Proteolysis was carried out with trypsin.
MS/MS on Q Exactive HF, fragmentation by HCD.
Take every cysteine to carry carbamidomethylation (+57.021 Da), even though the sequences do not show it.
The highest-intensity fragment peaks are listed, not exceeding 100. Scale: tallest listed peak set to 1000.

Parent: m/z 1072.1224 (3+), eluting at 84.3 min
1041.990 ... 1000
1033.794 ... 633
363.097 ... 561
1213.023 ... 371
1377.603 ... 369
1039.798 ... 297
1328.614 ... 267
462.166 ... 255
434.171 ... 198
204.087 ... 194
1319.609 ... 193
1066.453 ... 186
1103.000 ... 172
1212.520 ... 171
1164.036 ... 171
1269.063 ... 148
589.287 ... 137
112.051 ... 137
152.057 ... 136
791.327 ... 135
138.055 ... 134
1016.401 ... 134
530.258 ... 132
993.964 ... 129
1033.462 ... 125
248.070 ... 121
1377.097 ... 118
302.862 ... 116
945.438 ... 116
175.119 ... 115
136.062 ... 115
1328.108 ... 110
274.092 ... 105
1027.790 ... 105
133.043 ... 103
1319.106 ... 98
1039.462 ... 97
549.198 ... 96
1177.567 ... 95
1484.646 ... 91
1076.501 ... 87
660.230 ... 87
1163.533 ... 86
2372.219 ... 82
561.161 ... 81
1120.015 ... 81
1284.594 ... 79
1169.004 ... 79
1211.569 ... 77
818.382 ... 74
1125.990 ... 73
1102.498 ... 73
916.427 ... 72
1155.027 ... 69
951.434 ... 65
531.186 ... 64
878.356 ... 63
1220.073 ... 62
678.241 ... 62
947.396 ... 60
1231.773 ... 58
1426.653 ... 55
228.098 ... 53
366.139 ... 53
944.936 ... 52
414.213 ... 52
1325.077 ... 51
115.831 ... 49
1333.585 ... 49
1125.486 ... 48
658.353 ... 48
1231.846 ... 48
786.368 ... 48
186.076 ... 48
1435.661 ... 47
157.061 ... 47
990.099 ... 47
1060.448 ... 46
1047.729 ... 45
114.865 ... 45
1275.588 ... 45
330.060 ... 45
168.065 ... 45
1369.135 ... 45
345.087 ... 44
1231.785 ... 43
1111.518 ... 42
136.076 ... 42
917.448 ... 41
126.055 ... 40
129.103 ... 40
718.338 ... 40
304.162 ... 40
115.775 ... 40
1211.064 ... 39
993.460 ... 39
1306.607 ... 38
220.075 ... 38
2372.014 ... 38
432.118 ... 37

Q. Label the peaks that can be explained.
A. y1 = 175.12, y2 = 304.16, y4 = 530.26, y5 = 658.35, y6 = 818.38, y7 = 917.45, y9 = 1177.57, y9^2 = 589.29, y10 = 1306.61, y12^2 = 786.37, y14^2 = 916.43, y15^2 = 944.94, y16^2 = 993.46, y17^2 = 1041.99, y18^2 = 1125.49, y19^2 = 1169.00, y20^2 = 1212.52, y21^2 = 1269.06, y22^2 = 1333.59, y23^2 = 1377.10, b2 = 248.07, b3 = 363.10, b4 = 462.17, b5 = 549.20, b6 = 678.24, b7 = 791.33, b8 = 878.36, y18-H3PO4^2 = 1076.50, y19-H3PO4^2 = 1120.02, y20-H3PO4^2 = 1163.53, y21-H3PO4^2 = 1220.07, y22-H3PO4^2 = 1284.59, y22-NH3^2 = 1325.08, y23-H3PO4^2 = 1328.11, b3-H2O = 345.09, b5-H2O = 531.19, b6-H2O = 660.23, a1 = 133.04, a2 = 220.08, a4 = 434.17, parent-H3PO4^3 = 1039.46, parent-NH3^3 = 1066.45, immonium Y = 136.08, y15^2 isotope = 945.44, parent-H3PO4^3 isotope = 1039.80, y18^2 isotope = 1125.99, y20-H3PO4^2 isotope = 1164.04, y20^2 isotope = 1213.02, y23-H3PO4^2 isotope = 1328.61, y23^2 isotope = 1377.60

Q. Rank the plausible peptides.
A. CSDVSELSSS[+79.9663]PPGPYHQEPYVCKPEER
Confidence in the match: 0.99

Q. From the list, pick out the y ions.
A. y1, y2, y4, y5, y6, y7, y9, y10, y12, y14, y15, y16, y17, y18, y19, y20, y21, y22 and y23.

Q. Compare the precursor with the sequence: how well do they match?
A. Calculated m/z: 1072.1213; error: +1.0 ppm.

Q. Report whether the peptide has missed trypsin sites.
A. No, none.

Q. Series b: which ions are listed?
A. b2, b3, b4, b5, b6, b7 and b8.